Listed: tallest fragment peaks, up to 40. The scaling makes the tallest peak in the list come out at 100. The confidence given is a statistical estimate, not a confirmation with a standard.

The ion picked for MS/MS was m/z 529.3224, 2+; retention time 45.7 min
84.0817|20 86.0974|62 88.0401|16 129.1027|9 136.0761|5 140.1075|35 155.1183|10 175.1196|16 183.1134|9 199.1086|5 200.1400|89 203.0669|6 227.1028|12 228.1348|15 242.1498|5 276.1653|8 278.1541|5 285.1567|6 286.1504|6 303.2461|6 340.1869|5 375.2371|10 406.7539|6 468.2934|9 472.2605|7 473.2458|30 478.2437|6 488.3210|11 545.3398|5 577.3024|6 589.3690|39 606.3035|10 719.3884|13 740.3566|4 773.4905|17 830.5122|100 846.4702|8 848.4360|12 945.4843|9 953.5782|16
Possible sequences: {"NIGK(prop)TLVTR": "good"}
Mods: propionylation on K4 | Theoretical neutral mass: 1056.6291 Da | Matched intensity: 58% | Order not shown by the fragments: N1-I2
Annotation: L/I immonium = 86.0974; y1 = 175.1196; a2 = 200.1400; b2 = 228.1348; internal GK(prop) = 242.1498; y2 = 276.1653; b3 = 285.1567; y3 = 375.2371; y7-18^2 = 406.7539; y4 = 488.3210; y5 = 589.3690; y6 = 773.4905; y7 = 830.5122

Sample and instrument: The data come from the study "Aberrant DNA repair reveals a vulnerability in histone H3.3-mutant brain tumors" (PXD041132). The sample was sourced from Homo sapiens. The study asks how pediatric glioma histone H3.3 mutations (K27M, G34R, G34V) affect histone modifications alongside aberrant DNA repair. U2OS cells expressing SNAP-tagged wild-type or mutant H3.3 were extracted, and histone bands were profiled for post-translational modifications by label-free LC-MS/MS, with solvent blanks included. Total extracts run on SDS-PAGE; histone and SNAP-H3.3 bands excised, propionylated, trypsin digested, C8 StageTip cleaned; C18 nanoLC 50-min gradient, Q Exactive HF DDA top10. Proteins were subjected to digestion with trypsin. Fragment spectra were generated by HCD and measured on Q Exactive HF.